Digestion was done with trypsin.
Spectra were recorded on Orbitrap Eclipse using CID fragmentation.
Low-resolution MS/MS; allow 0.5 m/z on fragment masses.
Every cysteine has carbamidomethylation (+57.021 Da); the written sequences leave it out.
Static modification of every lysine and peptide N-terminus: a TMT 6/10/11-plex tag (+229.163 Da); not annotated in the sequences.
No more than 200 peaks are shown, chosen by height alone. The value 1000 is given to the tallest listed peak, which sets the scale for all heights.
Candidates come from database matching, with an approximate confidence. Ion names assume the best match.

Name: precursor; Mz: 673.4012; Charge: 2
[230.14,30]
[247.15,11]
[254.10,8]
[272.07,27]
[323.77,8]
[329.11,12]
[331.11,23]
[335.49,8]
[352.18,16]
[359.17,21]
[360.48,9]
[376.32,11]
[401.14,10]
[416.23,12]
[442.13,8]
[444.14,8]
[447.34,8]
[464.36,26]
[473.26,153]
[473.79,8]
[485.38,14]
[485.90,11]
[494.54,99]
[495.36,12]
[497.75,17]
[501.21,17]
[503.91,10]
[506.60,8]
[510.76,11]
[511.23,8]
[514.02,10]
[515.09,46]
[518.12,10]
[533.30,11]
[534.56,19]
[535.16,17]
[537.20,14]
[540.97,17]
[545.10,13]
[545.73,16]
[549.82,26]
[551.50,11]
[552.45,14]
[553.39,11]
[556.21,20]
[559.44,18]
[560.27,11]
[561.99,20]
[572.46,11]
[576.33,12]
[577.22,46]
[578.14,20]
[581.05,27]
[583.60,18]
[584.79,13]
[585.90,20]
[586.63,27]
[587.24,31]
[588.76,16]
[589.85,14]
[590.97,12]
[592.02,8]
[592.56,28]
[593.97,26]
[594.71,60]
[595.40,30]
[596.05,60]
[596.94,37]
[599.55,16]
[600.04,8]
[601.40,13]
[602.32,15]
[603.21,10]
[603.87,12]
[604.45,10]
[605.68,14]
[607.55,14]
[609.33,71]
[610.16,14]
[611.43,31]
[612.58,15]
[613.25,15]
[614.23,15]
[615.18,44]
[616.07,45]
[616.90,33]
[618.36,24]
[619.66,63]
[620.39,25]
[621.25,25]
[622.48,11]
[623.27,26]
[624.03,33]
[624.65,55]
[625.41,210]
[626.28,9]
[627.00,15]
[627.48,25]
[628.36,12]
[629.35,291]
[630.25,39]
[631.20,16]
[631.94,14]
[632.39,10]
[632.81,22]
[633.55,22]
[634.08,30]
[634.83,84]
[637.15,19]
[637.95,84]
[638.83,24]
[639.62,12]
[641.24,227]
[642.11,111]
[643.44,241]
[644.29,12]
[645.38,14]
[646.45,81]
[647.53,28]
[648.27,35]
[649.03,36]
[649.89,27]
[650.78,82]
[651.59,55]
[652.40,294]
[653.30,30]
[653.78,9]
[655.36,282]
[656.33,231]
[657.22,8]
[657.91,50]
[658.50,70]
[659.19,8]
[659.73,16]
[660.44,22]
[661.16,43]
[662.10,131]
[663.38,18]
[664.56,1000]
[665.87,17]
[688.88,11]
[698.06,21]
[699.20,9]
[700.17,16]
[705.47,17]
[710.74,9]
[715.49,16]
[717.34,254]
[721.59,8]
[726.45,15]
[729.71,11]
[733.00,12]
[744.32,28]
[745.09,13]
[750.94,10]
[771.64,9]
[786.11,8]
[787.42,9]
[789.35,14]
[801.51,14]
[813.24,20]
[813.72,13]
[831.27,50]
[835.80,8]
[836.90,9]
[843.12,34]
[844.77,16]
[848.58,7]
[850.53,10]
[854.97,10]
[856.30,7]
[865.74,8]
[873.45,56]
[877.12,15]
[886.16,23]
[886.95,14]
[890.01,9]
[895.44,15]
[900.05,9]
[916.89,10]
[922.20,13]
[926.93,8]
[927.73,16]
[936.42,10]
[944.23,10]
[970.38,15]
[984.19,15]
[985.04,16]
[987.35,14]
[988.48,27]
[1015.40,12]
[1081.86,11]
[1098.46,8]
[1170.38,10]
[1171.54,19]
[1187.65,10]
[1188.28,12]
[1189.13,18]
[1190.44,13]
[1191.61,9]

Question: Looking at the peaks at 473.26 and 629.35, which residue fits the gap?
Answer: A residue mass of 156.10, that of arginine (R), matches the observed gap of 156.09.

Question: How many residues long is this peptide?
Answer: Residue count: 7.

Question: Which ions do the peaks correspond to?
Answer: 473.26 is y2, 629.35 is y3, 744.32 is y4, 494.54 is y6 2+, 717.34 is b4, 873.45 is b5, 611.43 is y3-H2O, 331.11 is a1, 664.56 is precursor-H2O 2+, 612.58 is y3-H2O isotope, 630.25 is y3 isotope

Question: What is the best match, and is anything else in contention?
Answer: ERSDRPK
Confidence: confident

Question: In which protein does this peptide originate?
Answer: Ephrin type-A receptor 4 (Epha4, Q03137), residues 864 to 870.